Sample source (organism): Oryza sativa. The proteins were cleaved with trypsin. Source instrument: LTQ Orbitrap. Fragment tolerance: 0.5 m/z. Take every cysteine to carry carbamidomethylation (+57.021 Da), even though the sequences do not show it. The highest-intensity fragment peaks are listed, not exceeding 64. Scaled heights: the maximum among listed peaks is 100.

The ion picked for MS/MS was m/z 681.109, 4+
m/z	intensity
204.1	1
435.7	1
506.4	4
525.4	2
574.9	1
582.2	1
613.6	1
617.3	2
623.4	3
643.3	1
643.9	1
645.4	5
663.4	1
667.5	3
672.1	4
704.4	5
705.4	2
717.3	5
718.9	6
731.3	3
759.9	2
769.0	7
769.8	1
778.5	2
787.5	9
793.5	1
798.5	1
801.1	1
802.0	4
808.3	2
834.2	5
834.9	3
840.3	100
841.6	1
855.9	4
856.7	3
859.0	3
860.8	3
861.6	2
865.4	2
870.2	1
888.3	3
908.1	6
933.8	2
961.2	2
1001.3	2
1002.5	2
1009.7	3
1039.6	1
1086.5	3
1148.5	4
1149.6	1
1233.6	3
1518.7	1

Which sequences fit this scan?
#1 RAEFLSPSLFHFYDRPLNIVDGK (0.99)

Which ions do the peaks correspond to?
506.4	y9 2+
718.9	y12 2+
787.5	y13 2+
961.2	y16 2+
1009.7	y17 2+
617.3	b5
704.4	b6
888.3	b8
1148.5	b10
717.3	b12 2+
731.3	b18 3+
802.0	b20 3+
840.3	b21 3+
778.5	y13-H2O 2+
705.4	b6 isotope
1149.6	b10 isotope